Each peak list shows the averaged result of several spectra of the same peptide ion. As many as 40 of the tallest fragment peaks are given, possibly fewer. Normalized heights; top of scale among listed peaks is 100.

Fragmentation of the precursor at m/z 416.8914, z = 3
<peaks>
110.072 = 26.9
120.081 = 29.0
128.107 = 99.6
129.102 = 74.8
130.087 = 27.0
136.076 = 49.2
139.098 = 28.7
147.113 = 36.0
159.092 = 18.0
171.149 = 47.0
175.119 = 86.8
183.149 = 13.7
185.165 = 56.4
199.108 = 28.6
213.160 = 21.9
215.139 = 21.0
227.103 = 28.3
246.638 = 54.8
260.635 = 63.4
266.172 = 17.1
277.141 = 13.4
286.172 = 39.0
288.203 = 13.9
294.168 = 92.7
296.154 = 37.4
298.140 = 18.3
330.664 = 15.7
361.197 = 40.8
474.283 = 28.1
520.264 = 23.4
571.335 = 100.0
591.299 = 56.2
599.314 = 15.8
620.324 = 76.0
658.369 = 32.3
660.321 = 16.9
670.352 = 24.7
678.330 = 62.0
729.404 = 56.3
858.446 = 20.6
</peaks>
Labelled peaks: 175.119 y1 +R; 361.197 y2 +W; 474.283 y3 +I; 571.335 y4 +P; 286.172 y4 2+; 658.369 y5 +S; 729.404 y6 +A; 858.446 y7 +E; 294.168 b2 +RH; 520.264 b4 +PE; 260.635 b4 2+; 591.299 b5 +A; 296.154 b5 2+; 678.330 b6 +S; 277.141 b2-NH3; 660.321 b6-H2O; 330.664 b6-H2O 2+; 266.172 a2; 199.108 int(PE-CO); 227.103 int(PE); 298.140 int(PEA); 110.072 immonium H; 159.092 immonium W
Candidate: RHPEASPIWR
How sure: almost certain
Modified residues: none; Calculated mass: 1247.6523 Da

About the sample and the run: The sample was taken from Escherichia coli. Fragment ions were generated by HCD.